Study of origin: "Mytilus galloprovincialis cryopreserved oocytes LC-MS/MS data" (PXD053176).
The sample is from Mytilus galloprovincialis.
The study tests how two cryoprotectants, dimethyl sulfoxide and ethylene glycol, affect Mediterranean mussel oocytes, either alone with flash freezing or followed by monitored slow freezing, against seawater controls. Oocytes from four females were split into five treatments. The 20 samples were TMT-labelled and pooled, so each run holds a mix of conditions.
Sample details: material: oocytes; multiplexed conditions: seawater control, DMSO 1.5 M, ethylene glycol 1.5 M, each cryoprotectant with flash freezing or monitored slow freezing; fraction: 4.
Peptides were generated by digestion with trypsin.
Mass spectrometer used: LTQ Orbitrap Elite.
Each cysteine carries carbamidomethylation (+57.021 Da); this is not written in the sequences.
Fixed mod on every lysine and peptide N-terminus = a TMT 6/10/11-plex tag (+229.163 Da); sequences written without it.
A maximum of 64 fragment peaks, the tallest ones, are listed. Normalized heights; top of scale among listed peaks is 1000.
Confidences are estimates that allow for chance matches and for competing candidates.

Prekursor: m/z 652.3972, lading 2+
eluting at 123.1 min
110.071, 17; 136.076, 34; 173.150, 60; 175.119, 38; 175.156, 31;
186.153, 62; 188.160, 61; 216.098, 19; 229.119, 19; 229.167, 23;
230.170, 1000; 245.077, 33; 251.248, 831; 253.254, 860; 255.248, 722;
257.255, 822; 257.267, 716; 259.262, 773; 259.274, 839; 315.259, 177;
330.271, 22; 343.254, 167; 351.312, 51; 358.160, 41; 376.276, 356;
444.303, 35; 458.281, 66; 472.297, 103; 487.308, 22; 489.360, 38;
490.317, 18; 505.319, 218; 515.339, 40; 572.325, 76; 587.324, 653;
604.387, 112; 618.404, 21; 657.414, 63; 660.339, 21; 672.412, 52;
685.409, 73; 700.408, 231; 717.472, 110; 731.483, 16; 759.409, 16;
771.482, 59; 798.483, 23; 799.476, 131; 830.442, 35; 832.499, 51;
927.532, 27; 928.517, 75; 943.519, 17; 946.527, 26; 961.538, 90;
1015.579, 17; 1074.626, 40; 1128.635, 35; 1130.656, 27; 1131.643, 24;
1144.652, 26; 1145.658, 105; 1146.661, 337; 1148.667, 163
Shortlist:
* LEDLVEK (0.98)
Modifications: only the fixed ones; Molecular formula: C53[13C]8H104N10[15N]2O18; Precursor neutral mass: 1302.780 Da
Fragment assignments:
| m/z | ion |
|---|---|
| 230.17 | cleaved tag |
| 315.26 | a1 |
| 343.25 | b1 |
| 358.16 | int. EDL |
| 376.28 | y1 |
| 444.30 | a2 |
| 472.30 | b2 |
| 487.31 | y2-H2O |
| 505.32 | y2 |
| 587.32 | b3 |
| 604.39 | y3 |
| 672.41 | a4 |
| 700.41 | b4 |
| 717.47 | y4 |
| 771.48 | a5 |
| 799.48 | b5 |
| 832.50 | y5 |
| 928.52 | b6 |
| 961.54 | y6 |